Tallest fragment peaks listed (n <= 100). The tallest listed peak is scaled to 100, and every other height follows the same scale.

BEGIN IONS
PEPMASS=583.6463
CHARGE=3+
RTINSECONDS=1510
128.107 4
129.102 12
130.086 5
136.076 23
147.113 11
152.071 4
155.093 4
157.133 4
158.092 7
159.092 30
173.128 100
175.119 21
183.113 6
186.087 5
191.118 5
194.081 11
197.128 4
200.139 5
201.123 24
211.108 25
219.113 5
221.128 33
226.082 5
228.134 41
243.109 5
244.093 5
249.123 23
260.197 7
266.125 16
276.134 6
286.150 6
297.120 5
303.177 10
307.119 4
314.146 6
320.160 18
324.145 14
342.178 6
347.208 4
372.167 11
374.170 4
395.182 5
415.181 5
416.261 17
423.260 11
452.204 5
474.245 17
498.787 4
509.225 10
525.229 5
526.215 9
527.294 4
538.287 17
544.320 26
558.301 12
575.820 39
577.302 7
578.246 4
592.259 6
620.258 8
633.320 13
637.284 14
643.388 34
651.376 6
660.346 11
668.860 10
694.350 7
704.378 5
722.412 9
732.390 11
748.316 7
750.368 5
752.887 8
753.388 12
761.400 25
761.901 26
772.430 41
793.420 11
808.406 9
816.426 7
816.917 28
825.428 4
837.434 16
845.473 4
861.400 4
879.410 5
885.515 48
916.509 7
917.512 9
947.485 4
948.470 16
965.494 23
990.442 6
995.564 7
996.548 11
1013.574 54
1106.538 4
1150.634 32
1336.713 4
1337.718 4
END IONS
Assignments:
| m/z | ion |
|---|---|
| 175.12 | y1 |
| 303.18 | y2 |
| 416.26 | y3 |
| 544.32 | y4 |
| 643.39 | y5 |
| 772.43 | y6 |
| 885.52 | y7 |
| 1013.57 | y8 |
| 1150.63 | y9 |
| 575.82 | y9++ |
| 1336.71 | y10 |
| 668.86 | y10++ |
| 704.38 | y11++ |
| 761.40 | y12++ |
| 825.43 | y13++ |
| 228.13 | b2 |
| 342.18 | b3 |
| 1106.54 | b9 |
| 158.09 | y1-NH3 |
| 286.15 | y2-NH3 |
| 527.29 | y4-NH3 |
| 995.56 | y8-H2O |
| 996.55 | y8-NH3 |
| 660.35 | y10-NH3++ |
| 752.89 | y12-NH3++ |
| 816.43 | y13-H2O++ |
| 816.92 | y13-NH3++ |
| 211.11 | b2-NH3 |
| 200.14 | a2 |
| 186.09 | int NA |
| 243.11 | int QN |
| 266.13 | int HQ |
| 314.15 | int QNA |
| 324.15 | int WH |
| 372.17 | int NAW |
| 395.18 | int AWH |
| 452.20 | int WHQ |
| 509.23 | int NAWH |
| 159.09 | Imm-W |
| 753.39 | y12-NH3++ iso1 |
| 761.90 | y12++ iso1 |
| 1337.72 | y10 iso1 |
Proposed peptide: VQNAWHQIEVQLQR (confidence 99%)
PTMs: none
Precursor error: +3.0 ppm
Intensity explained: 52%
Bonds covered: 13 of 13
Probably mixed in: TFAIVGSGDIGK [z=2] - y1 147.11, b2 249.12, b3 320.16, y7 633.32, y8 732.39, y9 845.47, y10 916.51

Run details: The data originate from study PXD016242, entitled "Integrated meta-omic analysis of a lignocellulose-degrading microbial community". Experimental condition: organism: SEM1b microbial consortium (Ruminiclostridium thermocellum, Coprothermobacter proteolyticus, Methanothermobacter thermautotrophicus and others); material: cells from culture; medium: spruce cellulose medium; time: 13 h. The protein sample was treated with trypsin for digestion. How were the spectra acquired? On Q Exactive, using HCD.